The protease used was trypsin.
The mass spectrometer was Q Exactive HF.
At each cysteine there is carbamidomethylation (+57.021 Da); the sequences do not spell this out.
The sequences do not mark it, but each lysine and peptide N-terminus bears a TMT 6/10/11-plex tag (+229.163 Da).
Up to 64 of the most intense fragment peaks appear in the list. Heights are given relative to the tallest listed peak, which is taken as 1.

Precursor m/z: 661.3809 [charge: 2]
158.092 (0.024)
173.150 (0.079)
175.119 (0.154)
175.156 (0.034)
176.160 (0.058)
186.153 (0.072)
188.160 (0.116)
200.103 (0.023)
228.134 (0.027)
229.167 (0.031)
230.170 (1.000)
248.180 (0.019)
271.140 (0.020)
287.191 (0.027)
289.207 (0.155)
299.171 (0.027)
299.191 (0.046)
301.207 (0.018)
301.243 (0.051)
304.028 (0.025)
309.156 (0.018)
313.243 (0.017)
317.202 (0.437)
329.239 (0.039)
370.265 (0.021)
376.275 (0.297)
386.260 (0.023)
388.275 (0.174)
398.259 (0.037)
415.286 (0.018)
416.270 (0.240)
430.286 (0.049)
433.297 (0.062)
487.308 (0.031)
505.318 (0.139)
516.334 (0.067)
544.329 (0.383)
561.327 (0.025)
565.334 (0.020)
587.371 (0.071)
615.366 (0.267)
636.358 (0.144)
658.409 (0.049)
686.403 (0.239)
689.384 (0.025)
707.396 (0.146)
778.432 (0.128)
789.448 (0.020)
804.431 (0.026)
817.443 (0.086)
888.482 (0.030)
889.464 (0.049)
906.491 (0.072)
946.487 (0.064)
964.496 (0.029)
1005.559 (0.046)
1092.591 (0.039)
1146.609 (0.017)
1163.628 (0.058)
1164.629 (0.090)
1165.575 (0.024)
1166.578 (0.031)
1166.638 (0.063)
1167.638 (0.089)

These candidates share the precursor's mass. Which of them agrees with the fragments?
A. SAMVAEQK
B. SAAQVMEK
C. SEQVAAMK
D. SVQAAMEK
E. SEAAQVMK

The answer is SVQAAMEK, option D. How many b and y ions does each candidate match? 5 for A, 8 for B, 4 for C, 14 for D and 4 for E.

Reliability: 0.99
Annotation: [(376.28, "y1"), (505.32, "y2"), (636.36, "y3"), (707.40, "y4"), (778.43, "y5"), (906.49, "y6"), (1005.56, "y7"), (317.20, "b1"), (416.27, "b2"), (544.33, "b3"), (615.37, "b4"), (686.40, "b5"), (817.44, "b6"), (946.49, "b7"), (487.31, "y2-H2O"), (689.38, "y4-H2O"), (888.48, "y6-H2O"), (889.46, "y6-NH3"), (398.26, "b2-H2O"), (289.21, "a1"), (388.28, "a2"), (516.33, "a3"), (587.37, "a4"), (658.41, "a5"), (789.45, "a6"), (200.10, "internal QA"), (228.13, "internal VQ"), (271.14, "internal QAA"), (299.17, "internal VQA"), (230.17, "whole tag")]